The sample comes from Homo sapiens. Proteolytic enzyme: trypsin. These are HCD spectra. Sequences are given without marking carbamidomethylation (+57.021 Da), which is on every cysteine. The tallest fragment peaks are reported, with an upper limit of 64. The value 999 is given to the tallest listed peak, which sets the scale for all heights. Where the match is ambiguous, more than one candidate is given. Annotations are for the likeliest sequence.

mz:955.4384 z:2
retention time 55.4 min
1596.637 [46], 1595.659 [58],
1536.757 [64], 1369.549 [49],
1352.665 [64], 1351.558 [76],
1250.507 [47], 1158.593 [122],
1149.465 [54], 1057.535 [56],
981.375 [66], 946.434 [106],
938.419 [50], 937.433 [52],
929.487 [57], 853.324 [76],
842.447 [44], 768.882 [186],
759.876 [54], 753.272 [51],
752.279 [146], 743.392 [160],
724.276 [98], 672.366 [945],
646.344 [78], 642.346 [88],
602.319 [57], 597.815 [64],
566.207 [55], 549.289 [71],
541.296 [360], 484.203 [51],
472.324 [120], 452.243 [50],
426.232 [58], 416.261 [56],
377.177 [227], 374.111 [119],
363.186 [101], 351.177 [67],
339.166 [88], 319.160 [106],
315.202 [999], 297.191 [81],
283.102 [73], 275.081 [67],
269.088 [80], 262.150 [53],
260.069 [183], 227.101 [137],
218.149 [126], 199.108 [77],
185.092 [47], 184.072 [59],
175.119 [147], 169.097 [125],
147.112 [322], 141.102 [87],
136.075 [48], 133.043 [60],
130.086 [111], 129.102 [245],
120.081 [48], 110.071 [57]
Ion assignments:
110.071 imm. H
129.102 y(1)-H2O
130.086 y(1)-NH3
133.043 imm. C(cam)
141.102 internal PA-CO
147.112 y(1)
169.097 internal PA
185.092 internal PS
199.108 internal TP
218.149 y(2)
227.101 internal PE
260.069 b(2)
275.081 internal CN
297.191 y(3)-H2O
315.202 y(3)
374.111 b(3)
426.232 y(4)-H2O
541.296 y(5)
642.346 y(6)
724.276 a(7)
743.392 y(7)
752.279 b(7)
759.876 y(15)-H2O 2+
768.882 y(15) 2+
842.447 y(8)
853.324 b(8)
929.487 y(9)
946.434 parent-H2O 2+
981.375 b(9)
1057.535 y(10)
1149.465 b(11)-H2O
1158.593 y(11)
1250.507 b(12)-H2O
1351.558 b(13)-H2O
1352.665 y(13)
1536.757 y(15)
1595.659 b(15)
Best match: [Acetyl]-GCNPSGHTQSVTTPEPAK
Confidence: 99%
Modified residues: acetylation on the N-terminus; Calculated monoisotopic mass: 1908.8636 Da; Intensity explained: 63%; Bonds covered: 13 of 17; Source protein: Breast carcinoma-amplified sequence 1 (BCAS1, O75363); Organism: Homo sapiens; Residues whose order the peaks leave open: G1-C2, P4-S5, G6-H7, P14-E15